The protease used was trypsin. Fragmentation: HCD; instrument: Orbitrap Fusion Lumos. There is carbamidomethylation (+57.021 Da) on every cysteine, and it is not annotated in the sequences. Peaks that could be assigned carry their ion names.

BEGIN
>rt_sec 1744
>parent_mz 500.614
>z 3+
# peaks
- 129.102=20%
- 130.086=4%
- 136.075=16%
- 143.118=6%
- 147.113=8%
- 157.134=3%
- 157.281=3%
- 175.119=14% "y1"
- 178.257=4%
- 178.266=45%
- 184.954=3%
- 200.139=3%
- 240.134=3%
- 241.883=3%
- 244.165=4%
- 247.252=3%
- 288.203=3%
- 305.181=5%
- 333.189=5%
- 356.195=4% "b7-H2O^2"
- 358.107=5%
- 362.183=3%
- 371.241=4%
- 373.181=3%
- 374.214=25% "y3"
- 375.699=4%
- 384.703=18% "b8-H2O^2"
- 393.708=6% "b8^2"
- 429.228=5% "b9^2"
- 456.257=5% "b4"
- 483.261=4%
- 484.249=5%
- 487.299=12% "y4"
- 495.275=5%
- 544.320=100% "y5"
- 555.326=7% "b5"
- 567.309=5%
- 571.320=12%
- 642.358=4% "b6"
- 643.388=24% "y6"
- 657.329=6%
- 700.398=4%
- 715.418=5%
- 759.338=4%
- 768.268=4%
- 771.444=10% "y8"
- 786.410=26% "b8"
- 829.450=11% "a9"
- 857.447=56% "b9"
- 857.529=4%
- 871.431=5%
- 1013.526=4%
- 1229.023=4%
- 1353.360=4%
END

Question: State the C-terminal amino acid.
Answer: Arginine [R].

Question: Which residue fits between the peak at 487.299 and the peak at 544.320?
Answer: The gap is 57.021, which matches glycine (G), residue mass 57.021.

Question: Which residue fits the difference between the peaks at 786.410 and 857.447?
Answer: A gap of 71.037 fits alanine (A), residue mass 71.037.

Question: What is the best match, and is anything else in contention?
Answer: TRPTVSSGAVGLAQR, 99%

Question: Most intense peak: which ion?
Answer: The identity of the m/z 544.320 peak is y5: the last 5 residues (GLAQR), charge 1+.

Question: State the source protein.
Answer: Medium-chain specific acyl-CoA dehydrogenase, mitochondrial (ACADM, A0A096MU11, Papio anubis), residues 313 to 327.